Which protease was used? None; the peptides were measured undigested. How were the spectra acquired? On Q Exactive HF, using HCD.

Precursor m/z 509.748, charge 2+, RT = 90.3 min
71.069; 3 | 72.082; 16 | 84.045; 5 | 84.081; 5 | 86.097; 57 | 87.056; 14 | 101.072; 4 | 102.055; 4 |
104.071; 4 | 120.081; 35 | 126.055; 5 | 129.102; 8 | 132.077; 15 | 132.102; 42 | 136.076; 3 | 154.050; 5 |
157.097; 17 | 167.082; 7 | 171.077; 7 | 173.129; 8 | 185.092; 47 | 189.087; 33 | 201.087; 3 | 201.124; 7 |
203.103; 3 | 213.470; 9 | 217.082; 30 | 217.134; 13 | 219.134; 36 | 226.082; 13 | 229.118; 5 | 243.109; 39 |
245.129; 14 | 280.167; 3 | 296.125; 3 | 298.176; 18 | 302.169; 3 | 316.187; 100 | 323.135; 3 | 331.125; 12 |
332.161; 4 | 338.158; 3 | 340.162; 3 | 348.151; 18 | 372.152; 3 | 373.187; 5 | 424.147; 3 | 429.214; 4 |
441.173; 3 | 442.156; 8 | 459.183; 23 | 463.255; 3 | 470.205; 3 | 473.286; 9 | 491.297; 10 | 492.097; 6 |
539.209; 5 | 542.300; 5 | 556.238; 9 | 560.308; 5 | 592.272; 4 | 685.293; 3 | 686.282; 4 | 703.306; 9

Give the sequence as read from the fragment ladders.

Precursor at m/z 509.748 and 2+, hence neutral mass 1017.481 Da.

For the y series, read from the C-terminus and start from water plus a proton (19.018):
y1 132.102: +113.084 = L/I
y2 219.134: +87.032 = S
y3 316.187: +97.053 = P
y4 463.255: +147.068 = F
y5 560.308: +97.053 = P
Intact peptide (MH+) less the final y ion: 458.18 = unidentified residues

Series: b; read from: N-terminus; start: a proton (1.007):
b2 217.082: +216.075 = a mass that would fit C + L/I, or D + T, or E + S
b3 331.125: +114.043 = N
b4 459.183: +128.058 = Q
b5 556.238: +97.055 = P
b6 703.306: +147.068 = F
Final b -> MH+ less water: 297.17 = unidentified residues

Putting the steps together: <216.075>NQPFPSL. This is not a full sequence. L = Leu or Ile.

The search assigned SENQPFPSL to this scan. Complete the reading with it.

216.075: SE, 216.075 by calculation
Its calculated mass is 1017.477 Da, and the precursor gives 1017.481.

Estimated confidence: high, 99%
What each peak is: Imm-E-H2O (84.05) | Imm-L/I (86.10) | Imm-N (87.06) | Imm-Q (101.07) | Imm-E (102.06) | Imm-F (120.08) | y1 (132.10) | internal PS-CO (157.10) | internal PS-H2O (167.08) | internal PS (185.09) | a2 (189.09) | y2-H2O (201.12) | b2 (217.08) | internal PF-CO (217.13) | y2 (219.13) | internal NQ (243.11) | internal PF (245.13) | y3-H2O (298.18) | y3 (316.19) | b3 (331.13) | internal FPS (332.16) | internal NQP (340.16) | internal ENQ (372.15) | internal QPF (373.19) | internal PFPS (429.21) | b4-H2O (441.17) | b4-NH3 (442.16) | b4 (459.18) | y4 (463.26) | b5-NH3 (539.21) | y5-H2O (542.30) | b5 (556.24) | y5 (560.31) | b6-H2O (685.29) | b6-NH3 (686.28) | b6 (703.31)